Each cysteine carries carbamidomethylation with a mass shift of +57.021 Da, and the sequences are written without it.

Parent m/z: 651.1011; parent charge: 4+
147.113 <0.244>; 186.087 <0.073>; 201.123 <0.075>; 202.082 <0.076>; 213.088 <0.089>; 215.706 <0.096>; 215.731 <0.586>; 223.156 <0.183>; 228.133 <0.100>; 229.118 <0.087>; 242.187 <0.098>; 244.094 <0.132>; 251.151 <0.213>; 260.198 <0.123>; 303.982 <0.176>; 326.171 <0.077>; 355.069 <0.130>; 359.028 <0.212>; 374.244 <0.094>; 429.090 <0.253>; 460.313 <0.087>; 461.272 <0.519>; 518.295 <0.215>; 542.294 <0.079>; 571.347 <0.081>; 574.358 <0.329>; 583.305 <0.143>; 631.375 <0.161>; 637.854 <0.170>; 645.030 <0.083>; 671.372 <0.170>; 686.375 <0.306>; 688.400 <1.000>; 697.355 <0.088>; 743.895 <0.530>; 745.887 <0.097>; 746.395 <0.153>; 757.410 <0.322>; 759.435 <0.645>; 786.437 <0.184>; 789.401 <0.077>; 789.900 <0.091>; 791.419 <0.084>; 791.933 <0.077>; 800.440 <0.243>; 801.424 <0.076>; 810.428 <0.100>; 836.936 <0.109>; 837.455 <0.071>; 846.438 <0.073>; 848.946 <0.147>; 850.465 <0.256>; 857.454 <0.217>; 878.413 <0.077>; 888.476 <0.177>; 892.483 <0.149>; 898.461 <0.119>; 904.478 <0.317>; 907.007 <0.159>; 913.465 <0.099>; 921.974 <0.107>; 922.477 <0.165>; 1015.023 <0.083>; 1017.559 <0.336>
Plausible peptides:
  KISELDAFLKEPDLNEANLSNLK | 99%
Mods: none | Elemental formula: C115H189N29O39 | Monoisotopic mass: 2600.3697 Da | Mass error: +2.1 ppm | Share of listed intensity explained: 61% | Cleavages seen: 17 of 22 | Species: Bos taurus | Neutral mass: 2600.375 Da | Order not shown by the fragments: K1-I2, S3-L5, K10-E11, P12-D13
Identified fragments: 147.113 -> y1 | 186.087 -> internal AN | 201.123 -> internal IS | 202.082 -> internal SN | 213.088 -> internal PD | 228.133 -> internal LN | 229.118 -> internal LD | 242.187 -> b2 | 244.094 -> internal NE | 260.198 -> y2 | 326.171 -> internal PDL | 374.244 -> y3 | 461.272 -> y4 | 571.347 -> b5 | 574.358 -> y5 | 637.854 -> b11(2+) | 671.372 -> y6-NH3 | 686.375 -> b6 | 688.400 -> y6 | 743.895 -> b13(2+) | 757.410 -> b7 | 759.435 -> y7 | 791.933 -> b14-NH3(2+) | 800.440 -> b14(2+) | 848.946 -> b15-NH3(2+) | 857.454 -> b15(2+) | 888.476 -> y8 | 904.478 -> b8 | 913.465 -> b16-NH3(2+) | 921.974 -> b16(2+) | 922.477 -> b16(2+) iso1 | 1017.559 -> b9
Probable co-eluting peptide: AKDINQEVYNFLATAGAK (3+, m/z 651.67): 518.295 -> y6 | 542.294 -> b5 | 631.375 -> y7 | 898.461 -> b8

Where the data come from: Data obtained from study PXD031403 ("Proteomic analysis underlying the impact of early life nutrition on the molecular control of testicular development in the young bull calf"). Sample species: Bos taurus. Protein digestion was performed with trypsin. For these measurements the instrument was Q Exactive and fragmentation was done by HCD.